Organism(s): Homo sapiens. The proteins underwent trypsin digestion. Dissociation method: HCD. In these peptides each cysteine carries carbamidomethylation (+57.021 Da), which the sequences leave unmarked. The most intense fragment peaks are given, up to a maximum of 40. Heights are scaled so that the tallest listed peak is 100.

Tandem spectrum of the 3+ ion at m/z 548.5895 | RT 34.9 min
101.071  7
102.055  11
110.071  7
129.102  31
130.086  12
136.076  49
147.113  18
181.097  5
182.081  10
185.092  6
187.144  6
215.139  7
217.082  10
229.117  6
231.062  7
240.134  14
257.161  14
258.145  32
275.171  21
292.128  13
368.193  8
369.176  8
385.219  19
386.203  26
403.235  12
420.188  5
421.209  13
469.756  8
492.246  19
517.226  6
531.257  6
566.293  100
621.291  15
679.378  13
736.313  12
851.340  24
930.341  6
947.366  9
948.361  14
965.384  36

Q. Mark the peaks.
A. 147.113 -> y1 | 275.171 -> y2 | 566.293 -> y4 | 679.378 -> y5 | 258.145 -> b2 | 421.209 -> b3 | 492.246 -> b4 | 621.291 -> b5 | 736.313 -> b6 | 851.340 -> b7 | 965.384 -> b8 | 129.102 -> y1-H2O | 130.086 -> y1-NH3 | 257.161 -> y2-H2O | 385.219 -> y3-H2O | 386.203 -> y3-NH3 | 240.134 -> b2-H2O | 947.366 -> b8-H2O | 948.361 -> b8-NH3 | 231.062 -> int DD | 292.128 -> int YQ | 420.188 -> int YQQ | 101.071 -> immonium Q | 102.055 -> immonium E | 136.076 -> immonium Y

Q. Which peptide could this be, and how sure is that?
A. KEYAEDDNIYQQK (confidence 99%)

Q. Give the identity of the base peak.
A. m/z 566.293 is labelled y4, which refers to the last 4 residues (YQQK), charge 1+.